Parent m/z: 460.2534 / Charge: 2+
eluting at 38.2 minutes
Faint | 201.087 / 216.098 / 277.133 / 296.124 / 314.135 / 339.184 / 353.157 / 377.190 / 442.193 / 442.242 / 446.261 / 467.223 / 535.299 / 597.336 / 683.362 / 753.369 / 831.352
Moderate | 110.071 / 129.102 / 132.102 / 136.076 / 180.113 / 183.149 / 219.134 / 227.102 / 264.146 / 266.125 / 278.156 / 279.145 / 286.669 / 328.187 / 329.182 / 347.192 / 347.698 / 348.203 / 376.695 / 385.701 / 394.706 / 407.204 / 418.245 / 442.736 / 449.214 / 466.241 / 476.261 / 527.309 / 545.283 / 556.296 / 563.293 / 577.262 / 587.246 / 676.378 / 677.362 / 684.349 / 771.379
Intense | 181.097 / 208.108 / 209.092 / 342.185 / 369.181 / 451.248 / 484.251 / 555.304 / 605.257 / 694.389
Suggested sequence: QPPIHQSL (prob. 99%)
Theoretical neutral mass: 918.4923 Da
Matched intensity: 62%
Cleavages seen: 6 of 7
Observed mass: 918.492 Da
Stretches of unproven order: Q1-P2
Marked peaks:
132.102 → y1
219.134 → y2
347.192 → y3
484.251 → y4
597.336 → y5
694.389 → y6
347.698 → y6++
394.706 → b7++
329.182 → y3-H2O
466.241 → y4-H2O
467.223 → y4-NH3
676.378 → y6-H2O
677.362 → y6-NH3
339.184 → y6-NH3++
208.108 → b2-H2O
209.092 → b2-NH3
418.245 → b4-H2O
555.304 → b5-H2O
278.156 → b5-H2O++
683.362 → b6-H2O
684.349 → b6-NH3
342.185 → b6-H2O++
771.379 → b7-NH3
385.701 → b7-H2O++
451.248 → parent-H2O++
216.098 → QS internal
266.125 → HQ internal
348.203 → PIH internal
353.157 → HQS internal
476.261 → PIHQ internal
563.293 → PIHQS internal
110.071 → imm. H

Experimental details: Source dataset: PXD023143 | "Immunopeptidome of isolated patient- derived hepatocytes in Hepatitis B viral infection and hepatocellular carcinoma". The sample material stems from Homo sapiens. The sample: extract: HLA-I bound peptides (immunoprecipitation). Peptides analyzed as is, no protease digest. Spectra were recorded on Orbitrap Fusion Lumos using HCD fragmentation.